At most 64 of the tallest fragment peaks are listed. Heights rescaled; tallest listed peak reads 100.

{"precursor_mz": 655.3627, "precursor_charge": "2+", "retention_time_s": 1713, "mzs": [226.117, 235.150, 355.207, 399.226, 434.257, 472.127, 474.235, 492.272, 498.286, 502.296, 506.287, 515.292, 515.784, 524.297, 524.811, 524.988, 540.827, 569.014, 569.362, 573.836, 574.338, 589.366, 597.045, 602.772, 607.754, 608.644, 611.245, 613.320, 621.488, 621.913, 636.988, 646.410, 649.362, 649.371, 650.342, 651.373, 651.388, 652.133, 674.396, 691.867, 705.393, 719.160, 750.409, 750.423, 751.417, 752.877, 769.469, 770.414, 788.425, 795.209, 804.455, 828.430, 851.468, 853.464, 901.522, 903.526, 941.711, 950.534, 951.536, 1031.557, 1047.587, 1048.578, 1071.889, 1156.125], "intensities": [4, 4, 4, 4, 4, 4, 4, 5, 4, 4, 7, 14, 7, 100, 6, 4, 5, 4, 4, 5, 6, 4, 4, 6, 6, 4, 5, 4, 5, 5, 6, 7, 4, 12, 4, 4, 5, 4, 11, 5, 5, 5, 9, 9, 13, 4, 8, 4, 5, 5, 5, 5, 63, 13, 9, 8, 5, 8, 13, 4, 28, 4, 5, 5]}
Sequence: YVPVTTFKNLQ (prob. 99%)
Modifications: none
Elemental formula: C62H96N14O17
Matched intensity: 47%
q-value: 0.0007
Taxon: Mus musculus
Peak annotations: 524.297 = y9++; 851.468 = y7+; 1047.587 = y9+; 515.292 = y9-H2O++; 649.371 = y5+; 750.409 = y6+; 950.534 = y8+; 515.784 = y9-NH3++; 574.338 = y10++ isotope; 573.836 = y10++; 502.296 = y4+; 399.226 = internal PVTT

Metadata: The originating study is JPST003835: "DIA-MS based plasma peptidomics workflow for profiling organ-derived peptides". The origin of the sample is Mus musculus. Measurement was carried out with no protease digestion. Measurements were performed with timsTOF HT as the instrument.